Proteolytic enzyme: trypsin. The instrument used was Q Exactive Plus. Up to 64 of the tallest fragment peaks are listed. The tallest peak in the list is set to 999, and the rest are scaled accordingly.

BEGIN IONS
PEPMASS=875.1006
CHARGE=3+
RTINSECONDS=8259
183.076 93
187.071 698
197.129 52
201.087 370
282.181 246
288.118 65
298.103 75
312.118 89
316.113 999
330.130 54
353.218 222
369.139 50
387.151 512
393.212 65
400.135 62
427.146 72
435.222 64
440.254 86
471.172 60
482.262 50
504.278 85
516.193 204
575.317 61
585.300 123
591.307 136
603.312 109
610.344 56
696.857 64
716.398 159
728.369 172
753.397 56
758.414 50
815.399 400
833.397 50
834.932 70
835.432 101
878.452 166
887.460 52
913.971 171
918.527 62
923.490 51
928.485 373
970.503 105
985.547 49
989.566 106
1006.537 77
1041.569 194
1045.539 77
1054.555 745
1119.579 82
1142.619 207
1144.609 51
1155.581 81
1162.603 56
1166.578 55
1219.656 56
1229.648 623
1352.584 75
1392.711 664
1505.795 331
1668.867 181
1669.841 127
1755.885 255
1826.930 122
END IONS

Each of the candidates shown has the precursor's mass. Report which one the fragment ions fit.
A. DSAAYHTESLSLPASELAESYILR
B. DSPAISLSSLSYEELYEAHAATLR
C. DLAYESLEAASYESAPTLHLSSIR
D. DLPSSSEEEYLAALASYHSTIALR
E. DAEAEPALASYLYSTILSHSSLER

E: DAEAEPALASYLYSTILSHSSLER.

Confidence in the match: 99%
Peak labels:
- 504.278: y4+
- 591.307: y5+
- 728.369: y6+
- 815.399: y7+
- 928.485: y8+
- 1041.569: y9+
- 1142.619: y10+
- 1229.648: y11+
- 1392.711: y12+
- 696.857: y12++
- 1505.795: y13+
- 753.397: y13++
- 1668.867: y14+
- 834.932: y14++
- 1755.885: y15+
- 878.452: y15++
- 1826.930: y16+
- 913.971: y16++
- 970.503: y17++
- 1054.555: y19++
- 187.071: b2+
- 316.113: b3+
- 387.151: b4+
- 516.193: b5+
- 1045.539: y19-H2O++
- 298.103: b3-H2O+
- 369.139: b4-H2O+
- 288.118: a3+
- 183.076: int. AE-H2O
- 201.087: int. AE
- 282.181: int. PAL
- 312.118: int. EAE-H2O
- 330.130: int. EAE
- 353.218: int. PALA
- 435.222: int. LASY
- 603.312: int. PALASY
- 835.432: y14++ isotope